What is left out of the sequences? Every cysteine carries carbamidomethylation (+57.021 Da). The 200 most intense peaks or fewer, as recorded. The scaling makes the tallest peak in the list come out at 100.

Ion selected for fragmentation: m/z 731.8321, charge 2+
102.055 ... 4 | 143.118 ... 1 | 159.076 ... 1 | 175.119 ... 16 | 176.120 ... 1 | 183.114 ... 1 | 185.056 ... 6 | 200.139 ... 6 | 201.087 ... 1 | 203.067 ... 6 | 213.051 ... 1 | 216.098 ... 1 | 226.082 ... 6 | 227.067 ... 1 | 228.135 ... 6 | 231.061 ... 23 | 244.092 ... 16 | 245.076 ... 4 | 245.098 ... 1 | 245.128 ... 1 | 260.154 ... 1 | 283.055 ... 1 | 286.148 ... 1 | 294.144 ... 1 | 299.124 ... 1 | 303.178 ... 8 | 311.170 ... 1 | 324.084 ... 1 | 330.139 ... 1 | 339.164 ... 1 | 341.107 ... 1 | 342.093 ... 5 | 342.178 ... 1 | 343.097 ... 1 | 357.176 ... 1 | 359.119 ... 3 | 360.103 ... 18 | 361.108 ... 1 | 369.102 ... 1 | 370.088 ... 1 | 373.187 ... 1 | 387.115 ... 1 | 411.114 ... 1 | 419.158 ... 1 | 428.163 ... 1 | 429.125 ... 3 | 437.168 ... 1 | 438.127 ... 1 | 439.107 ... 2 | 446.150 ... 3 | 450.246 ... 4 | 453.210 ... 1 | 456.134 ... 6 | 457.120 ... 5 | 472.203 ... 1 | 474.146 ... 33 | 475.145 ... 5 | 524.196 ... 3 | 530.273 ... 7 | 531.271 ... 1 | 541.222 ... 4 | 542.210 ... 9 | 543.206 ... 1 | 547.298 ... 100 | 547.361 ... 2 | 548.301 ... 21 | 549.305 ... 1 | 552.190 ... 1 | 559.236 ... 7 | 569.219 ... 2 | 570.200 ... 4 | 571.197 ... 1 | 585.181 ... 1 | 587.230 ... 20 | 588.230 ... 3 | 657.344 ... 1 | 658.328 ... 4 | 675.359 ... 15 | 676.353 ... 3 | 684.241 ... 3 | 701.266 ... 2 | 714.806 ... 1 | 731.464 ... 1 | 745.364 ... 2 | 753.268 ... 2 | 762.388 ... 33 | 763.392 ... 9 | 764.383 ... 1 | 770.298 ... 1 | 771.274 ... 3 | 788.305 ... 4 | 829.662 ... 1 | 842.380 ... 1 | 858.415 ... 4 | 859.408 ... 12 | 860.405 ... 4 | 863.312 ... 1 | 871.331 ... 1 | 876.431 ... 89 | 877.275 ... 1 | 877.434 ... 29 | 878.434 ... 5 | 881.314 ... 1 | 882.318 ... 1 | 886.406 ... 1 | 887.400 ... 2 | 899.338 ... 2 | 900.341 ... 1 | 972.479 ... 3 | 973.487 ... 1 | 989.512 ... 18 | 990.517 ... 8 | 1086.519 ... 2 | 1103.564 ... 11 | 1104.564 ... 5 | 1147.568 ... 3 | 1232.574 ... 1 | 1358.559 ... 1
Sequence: DDENINSQPFQR (firm, 99%)
Modifications: none
Molecular formula: C60H91N19O24
Monoisotopic mass: 1461.6484 Da
Explained intensity: 88%
Bonds covered: 10 of 11
Observed mass: 1461.650 Da
Stretches of unproven order: none
Identified fragments: 547.298 (y4) | 876.431 (y7) | 474.146 (b4) | 762.388 (y6) | 877.434 (y7 isotope) | 231.061 (b2) | 548.301 (y4 isotope) | 587.230 (b5) | 360.103 (b3) | 989.512 (y8) | 175.119 (y1) | 244.092 (internal EN) | 675.359 (y5) | 859.408 (y7-NH3) | 1103.564 (y9) | 763.392 (y6 isotope) | 303.178 (y2) | 990.517 (y8 isotope) | 530.273 (y4-NH3) | 559.236 (a5) | 203.067 (a2) | 228.135 (internal NI) | 226.082 (internal EN-H2O) | 200.139 (internal NI-CO) | 456.134 (b4-H2O) | 475.145 (b4 isotope) | 457.120 (b4-NH3) | 878.434 (y7 2nd isotope) | 342.093 (b3-H2O) | 1104.564 (y9 isotope) | 450.246 (y3) | 570.200 (b5-NH3) | 860.405 (y7-NH3 isotope) | 788.305 (b7) | 102.055 (imm. E) | 858.415 (y7-H2O) | 245.076 (internal DE) | 658.328 (y5-NH3) | 446.150 (a4) | 771.274 (b7-NH3) | 588.230 (b5 isotope) | 359.119 (internal DEN) | 684.241 (b6-NH3) | 569.219 (b5-H2O) | 899.338 (b8-NH3) | 745.364 (y6-NH3) | 373.187 (y6-NH3 2+) | 472.203 (internal DENI) | 549.305 (y4 2nd isotope) | 213.051 (b2-H2O) | 330.139 (internal NSQ) | 227.067 (internal DE-H2O) | 342.178 (internal NIN) | 286.148 (y2-NH3) | 357.176 (internal ENI) | 341.107 (internal DEN-H2O) | 361.108 (b3 isotope) | 343.097 (b3-H2O isotope) | 770.298 (b7-H2O) | 176.120 (y1 isotope) | 900.341 (b8-NH3 isotope) | 339.164 (internal ENI-H2O) | 216.098 (internal SQ) | 245.098 (internal EN isotope) | 245.128 (internal PF)

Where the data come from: Sample conditions: organism: Synechococcus; treatment: cyanophage infection. Proteins were proteolysed with trypsin. Spectra were recorded on Q Exactive using HCD fragmentation.